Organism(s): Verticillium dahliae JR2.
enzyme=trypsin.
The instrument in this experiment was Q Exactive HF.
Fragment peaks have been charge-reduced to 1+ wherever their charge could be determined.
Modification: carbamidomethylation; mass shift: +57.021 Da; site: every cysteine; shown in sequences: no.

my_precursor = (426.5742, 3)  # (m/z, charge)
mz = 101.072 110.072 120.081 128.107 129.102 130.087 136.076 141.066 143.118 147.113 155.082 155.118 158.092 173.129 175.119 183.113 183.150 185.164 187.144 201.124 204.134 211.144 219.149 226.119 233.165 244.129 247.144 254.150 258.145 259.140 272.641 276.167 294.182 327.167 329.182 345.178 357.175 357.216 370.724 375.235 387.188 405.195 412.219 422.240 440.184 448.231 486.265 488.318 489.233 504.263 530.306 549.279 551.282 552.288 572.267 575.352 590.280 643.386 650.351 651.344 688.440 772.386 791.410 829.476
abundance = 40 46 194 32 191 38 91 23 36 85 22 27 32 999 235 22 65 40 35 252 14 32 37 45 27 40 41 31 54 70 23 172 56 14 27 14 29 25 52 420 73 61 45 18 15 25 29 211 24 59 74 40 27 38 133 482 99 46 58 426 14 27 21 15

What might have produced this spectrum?
DKTSGTLSLVTR
Est. probability: 99%

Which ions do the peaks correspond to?
175.119 y1 +R, 276.167 y2 +T, 375.235 y3 +V, 488.318 y4 +L, 575.352 y5 +S, 688.440 y6 +L, 244.129 b2 +DK, 345.178 b3 +T, 489.233 b5 +SG, 590.280 b6 +T, 158.092 y1-NH3, 259.140 y2-NH3, 829.476 y8-NH3, 226.119 b2-H2O, 327.167 b3-H2O, 572.267 b6-H2O, 772.386 b8-H2O, 387.188 b8-NH3 2+